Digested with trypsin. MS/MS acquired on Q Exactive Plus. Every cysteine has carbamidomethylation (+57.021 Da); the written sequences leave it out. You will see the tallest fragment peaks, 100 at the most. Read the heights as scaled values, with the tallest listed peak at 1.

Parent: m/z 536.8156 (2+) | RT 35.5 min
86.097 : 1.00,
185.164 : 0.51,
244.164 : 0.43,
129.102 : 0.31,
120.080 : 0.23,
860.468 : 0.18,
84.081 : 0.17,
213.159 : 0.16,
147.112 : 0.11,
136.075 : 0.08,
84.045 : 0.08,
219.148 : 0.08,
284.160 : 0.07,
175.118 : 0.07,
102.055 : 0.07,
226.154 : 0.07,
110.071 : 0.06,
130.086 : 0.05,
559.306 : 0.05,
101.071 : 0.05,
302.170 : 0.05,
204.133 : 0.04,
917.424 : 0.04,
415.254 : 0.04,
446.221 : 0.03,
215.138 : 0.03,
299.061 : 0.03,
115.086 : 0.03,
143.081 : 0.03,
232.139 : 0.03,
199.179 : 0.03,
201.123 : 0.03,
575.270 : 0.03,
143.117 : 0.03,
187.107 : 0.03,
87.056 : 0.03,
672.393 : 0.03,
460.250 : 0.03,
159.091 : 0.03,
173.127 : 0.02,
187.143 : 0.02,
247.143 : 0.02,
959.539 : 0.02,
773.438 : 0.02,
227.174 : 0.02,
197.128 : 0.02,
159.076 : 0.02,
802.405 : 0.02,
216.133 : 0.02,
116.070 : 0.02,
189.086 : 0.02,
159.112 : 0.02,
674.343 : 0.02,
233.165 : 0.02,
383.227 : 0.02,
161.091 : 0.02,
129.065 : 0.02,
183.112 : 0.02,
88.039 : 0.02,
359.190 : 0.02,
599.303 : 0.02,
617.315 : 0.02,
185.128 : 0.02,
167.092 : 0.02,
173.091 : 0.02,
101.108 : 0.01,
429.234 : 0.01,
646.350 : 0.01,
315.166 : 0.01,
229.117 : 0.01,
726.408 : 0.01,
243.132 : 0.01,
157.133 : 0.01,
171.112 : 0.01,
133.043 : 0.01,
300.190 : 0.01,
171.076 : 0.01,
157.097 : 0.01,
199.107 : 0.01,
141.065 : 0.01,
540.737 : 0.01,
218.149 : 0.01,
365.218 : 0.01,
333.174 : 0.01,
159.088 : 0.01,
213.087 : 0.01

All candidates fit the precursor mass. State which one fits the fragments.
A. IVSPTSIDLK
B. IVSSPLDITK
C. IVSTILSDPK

Chosen: C (IVSTILSDPK).

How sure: 99%
Labelled peaks:
84.08,immonium K-NH3
86.10,immonium L/I
88.04,immonium D
101.11,immonium K
129.10,y1-H2O
130.09,y1-NH3
147.11,y1
159.11,int. VS-CO
161.09,int. ST-CO
171.08,int. ST-H2O
173.13,int. LS-CO
183.11,int. LS-H2O
185.16,a2
187.11,int. VS
187.14,int. TI-CO
189.09,int. ST
197.13,int. TI-H2O
199.18,int. IL-CO
201.12,int. LS
213.09,int. DP
213.16,b2
215.14,int. TI
226.15,y2-H2O
227.17,int. IL
244.16,y2
284.16,int. STI-H2O
300.19,b3
302.17,int. STI
359.19,y3
383.23,b4-H2O
415.25,int. STIL
429.23,int. ILSD
446.22,y4
559.31,y5
672.39,y6
773.44,y7
860.47,y8
959.54,y9
Probable co-eluting peptide: VFLDSKDQVDVEGR (3+), giving y1 175.12, y2 232.14, b2 247.14, y4 460.25, y6 674.34, y7 802.41, y8 917.42